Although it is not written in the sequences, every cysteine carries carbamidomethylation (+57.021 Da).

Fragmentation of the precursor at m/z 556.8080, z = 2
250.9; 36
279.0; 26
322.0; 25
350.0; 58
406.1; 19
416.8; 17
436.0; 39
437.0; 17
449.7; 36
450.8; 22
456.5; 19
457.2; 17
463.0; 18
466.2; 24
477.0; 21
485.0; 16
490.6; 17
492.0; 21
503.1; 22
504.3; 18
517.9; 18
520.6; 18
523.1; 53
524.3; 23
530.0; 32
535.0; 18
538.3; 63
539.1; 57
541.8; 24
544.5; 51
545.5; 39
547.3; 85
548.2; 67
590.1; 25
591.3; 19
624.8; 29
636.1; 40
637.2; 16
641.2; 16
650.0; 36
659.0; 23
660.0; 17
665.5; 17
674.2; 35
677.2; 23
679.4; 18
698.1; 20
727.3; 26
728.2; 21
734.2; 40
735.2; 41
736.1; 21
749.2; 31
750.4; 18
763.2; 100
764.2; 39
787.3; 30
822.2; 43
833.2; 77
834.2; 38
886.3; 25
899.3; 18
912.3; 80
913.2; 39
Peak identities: [(322.0, "y2 +FR"), (436.0, "y4 +GG"), (523.1, "y5 +S"), (636.1, "y6 +I"), (749.2, "y7 +L"), (912.3, "y8 +Y"), (477.0, "b4"), (590.1, "b5 +I"), (677.2, "b6 +S"), (734.2, "b7 +G"), (547.3, "parent-H2O 2+"), (524.3, "y5 isotope"), (637.2, "y6 isotope"), (750.4, "y7 isotope"), (913.2, "y8 isotope")]
First choice: TVYLISGGFR (prob. 0.99)
Chemical formula: C52H81N13O14; Intensity explained: 27%; Backbone bonds with an ion: 7 of 9; Protein: phosphoserine phosphatase (KP509_18G051700, A0A8T2SPM9); Position in protein: 172-181; Measured neutral mass: 1111.601 Da; Residues the ladder does not order: T1-V2, F9-R10

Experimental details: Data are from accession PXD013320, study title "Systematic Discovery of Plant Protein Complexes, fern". Origin (species): Ceratopteris richardii. Conditions of this sample: run type: fraction series; material: frond extract; extract: native extract, size exclusion chromatography. The protease here was trypsin. For these measurements the instrument was Orbitrap Fusion. Expect fragment mass errors of up to 0.5 m/z.